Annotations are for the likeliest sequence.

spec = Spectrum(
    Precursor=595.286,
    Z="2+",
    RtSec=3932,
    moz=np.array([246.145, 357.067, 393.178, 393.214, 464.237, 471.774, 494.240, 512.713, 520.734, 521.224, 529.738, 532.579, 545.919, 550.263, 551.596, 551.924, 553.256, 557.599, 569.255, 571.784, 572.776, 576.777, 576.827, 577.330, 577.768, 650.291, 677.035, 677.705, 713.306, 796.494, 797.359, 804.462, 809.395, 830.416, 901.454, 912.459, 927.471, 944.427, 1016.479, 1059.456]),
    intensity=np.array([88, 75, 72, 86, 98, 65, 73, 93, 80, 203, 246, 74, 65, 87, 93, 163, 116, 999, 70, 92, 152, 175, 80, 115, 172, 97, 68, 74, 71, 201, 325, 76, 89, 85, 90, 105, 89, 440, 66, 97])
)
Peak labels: 246.145 = y2 +NL, 393.214 = y3 +F, 912.459 = y7, 650.291 = b5, 797.359 = b6 +F, 944.427 = b7 +F, 529.738 = b8(2+) +N, 520.734 = b8-H2O(2+), 521.224 = b8-NH3(2+)
First choice: NYRDTFFNL (0.99)
Molecular formula: C55H76N14O16
Theoretical neutral mass: 1188.5564 Da
Share of listed intensity explained: 30%
Taxon: Homo sapiens
Precursor neutral mass: 1188.557 Da

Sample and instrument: Taxonomy: Homo sapiens. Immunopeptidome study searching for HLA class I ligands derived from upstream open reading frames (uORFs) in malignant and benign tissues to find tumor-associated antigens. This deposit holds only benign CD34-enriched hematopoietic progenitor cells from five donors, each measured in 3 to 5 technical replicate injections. The sample: material: CD34-enriched hematopoietic progenitor cells from mobilized blood; clinical group: benign (no hematological malignancy); extract: HLA class I peptides (W6/32 immunoaffinity); method: nano-LC-MS/MS, Orbitrap Fusion Lumos, CID, positive. These peptides were analyzed without prior protease digestion. The experiment used CID for fragmentation.